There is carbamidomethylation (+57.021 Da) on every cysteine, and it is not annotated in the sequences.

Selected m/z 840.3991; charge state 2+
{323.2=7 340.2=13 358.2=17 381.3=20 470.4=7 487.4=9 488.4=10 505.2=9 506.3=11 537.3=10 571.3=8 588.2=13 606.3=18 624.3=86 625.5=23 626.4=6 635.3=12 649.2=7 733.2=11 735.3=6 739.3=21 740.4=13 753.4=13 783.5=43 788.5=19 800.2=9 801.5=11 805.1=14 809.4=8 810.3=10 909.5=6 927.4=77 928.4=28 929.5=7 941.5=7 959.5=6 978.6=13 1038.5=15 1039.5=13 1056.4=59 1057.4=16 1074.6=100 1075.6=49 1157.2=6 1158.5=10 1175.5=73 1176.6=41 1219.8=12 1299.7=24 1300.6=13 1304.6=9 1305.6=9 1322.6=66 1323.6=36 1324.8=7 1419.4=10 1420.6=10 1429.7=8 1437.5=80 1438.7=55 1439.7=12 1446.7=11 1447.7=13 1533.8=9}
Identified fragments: [(381.3, "y3"), (537.3, "y5"), (624.3, "y6"), (739.3, "y7"), (927.4, "y9"), (1074.6, "y10"), (1175.5, "y11"), (1322.6, "y12"), (1437.5, "y13"), (783.5, "y14(2+)"), (358.2, "b3"), (505.2, "b4"), (606.3, "b5"), (753.4, "b6"), (941.5, "b8"), (1056.4, "b9"), (1299.7, "b12"), (1446.7, "b13"), (1533.8, "b14"), (809.4, "y8-NH3"), (909.5, "y9-H2O"), (1158.5, "y11-NH3"), (1304.6, "y12-H2O"), (1420.6, "y13-NH3"), (340.2, "b3-H2O"), (735.3, "b6-H2O"), (1038.5, "b9-H2O"), (1429.7, "b13-NH3"), (588.2, "b5-H2O or y11(2+)"), (625.5, "y6 13C"), (928.4, "y9 13C"), (1057.4, "b9 13C"), (1075.6, "y10 13C"), (1176.6, "y11 13C"), (1300.6, "b12 13C"), (1305.6, "y12-H2O 13C"), (1323.6, "y12 13C"), (1438.7, "y13 13C")]
Sequence: NKDFTFTSDSGVFSK
Est. probability: 99%
Next best: -
PTMs: none
Molecular formula: C75H110N18O26
Bonds covered: 12 of 14
Protein match: Uncharacterized protein YbxB (ybxB, P37872)
Protein positions: 25-39

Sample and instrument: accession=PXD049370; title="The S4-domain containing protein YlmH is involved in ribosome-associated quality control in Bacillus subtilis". Sample species: Bacillus subtilis subsp. subtilis str. 168. Sample details: strain: 168; material: cells; medium: LB; extract: anti-FLAG affinity pull-down, in-gel tryptic digest. Peptides were generated by digestion with trypsin. Data acquired on Q Exactive Plus. Fragment tolerance: 0.5 m/z.